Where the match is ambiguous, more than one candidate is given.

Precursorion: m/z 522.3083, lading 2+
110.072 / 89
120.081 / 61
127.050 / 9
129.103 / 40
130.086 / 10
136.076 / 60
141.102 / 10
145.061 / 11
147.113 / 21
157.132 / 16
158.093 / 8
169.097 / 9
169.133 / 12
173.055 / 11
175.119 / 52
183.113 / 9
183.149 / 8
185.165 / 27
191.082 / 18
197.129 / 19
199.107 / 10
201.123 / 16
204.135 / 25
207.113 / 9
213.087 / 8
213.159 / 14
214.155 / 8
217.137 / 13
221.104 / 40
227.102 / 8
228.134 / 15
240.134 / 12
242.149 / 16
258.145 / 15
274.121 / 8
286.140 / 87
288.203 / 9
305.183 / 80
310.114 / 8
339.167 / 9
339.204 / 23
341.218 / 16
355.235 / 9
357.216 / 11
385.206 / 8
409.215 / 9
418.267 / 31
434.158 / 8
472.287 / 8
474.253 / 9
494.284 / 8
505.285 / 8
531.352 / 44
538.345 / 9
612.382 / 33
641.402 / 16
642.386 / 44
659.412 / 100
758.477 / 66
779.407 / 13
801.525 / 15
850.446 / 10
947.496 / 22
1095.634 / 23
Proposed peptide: GDLVQIITGK
Certainty: 0.99
Modifications: none
Theoretical neutral mass: 1042.6023 Da
Intensity explained: 44%
From protein: Large ribosomal subunit protein uL24 (rplX, A0ABY3Z3Q6)
Residues: 6-15
Protein's organism: Streptomyces rimosus
Neutral mass: 1042.602 Da
Residues the ladder does not order: G1-D2
Annotated peaks: y6 (659.41), b3 (286.14), y3 (305.18), y7 (758.48), y6-17 (642.39), y5 (531.35), y1-18 (129.10), y4 (418.27), y2 (204.14), y1 (147.11), y6-18 (641.40), internal LVQ (341.22), a3 (258.15), a4 (357.22), b2 (173.06), a2 (145.06), y1-17 (130.09), internal QII (355.24), b4 (385.21)

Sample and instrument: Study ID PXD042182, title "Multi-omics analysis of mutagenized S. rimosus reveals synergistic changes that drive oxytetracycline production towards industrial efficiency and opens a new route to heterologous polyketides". The sample analysed here came from Streptomyces rimosus subsp. rimosus. Proteins were digested with trypsin. Acquisition was done on Q Exactive HF. Multiply charged fragments may be listed at their singly charged m/z, since the data were charge-deconvoluted.